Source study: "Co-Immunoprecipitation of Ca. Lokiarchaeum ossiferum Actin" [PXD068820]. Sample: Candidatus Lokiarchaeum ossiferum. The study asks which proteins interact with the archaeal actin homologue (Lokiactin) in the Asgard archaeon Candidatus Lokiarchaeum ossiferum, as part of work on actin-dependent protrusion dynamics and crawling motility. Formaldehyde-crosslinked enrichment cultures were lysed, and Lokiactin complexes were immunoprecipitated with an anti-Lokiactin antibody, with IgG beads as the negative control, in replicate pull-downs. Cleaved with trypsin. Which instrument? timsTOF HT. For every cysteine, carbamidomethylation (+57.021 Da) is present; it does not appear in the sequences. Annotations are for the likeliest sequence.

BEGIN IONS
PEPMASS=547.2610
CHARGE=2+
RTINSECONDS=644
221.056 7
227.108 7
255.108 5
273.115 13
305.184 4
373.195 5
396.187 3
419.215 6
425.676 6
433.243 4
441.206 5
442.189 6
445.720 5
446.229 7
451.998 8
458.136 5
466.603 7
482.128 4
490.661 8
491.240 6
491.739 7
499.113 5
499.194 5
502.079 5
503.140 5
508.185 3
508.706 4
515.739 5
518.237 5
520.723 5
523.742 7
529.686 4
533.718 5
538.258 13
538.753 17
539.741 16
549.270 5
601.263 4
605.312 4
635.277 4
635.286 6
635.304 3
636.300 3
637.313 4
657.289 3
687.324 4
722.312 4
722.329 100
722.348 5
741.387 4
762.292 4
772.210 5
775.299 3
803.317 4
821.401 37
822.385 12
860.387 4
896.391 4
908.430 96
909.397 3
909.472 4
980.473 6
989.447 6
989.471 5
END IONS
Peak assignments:
305.18	y3
433.24	y4
635.30	y6
722.33	y7
821.40	y8
908.43	y9
273.12	b3
445.72	y9-H2O++
255.11	b3-H2O
441.21	b5-H2O
442.19	b5-NH3
538.26	precursor-H2O++
538.75	precursor-NH3++
Sequence: NASVSSDQTGK (confidence 0.99)
PTMs: none; Molecular formula: C42H72N14O20; Precursor error: +2.5 ppm; Protein match: Uncharacterized protein (NEF87_000605, A0ABY6HLE5); Protein's organism: Candidatus Lokiarchaeum; Neutral mass: 1092.507 Da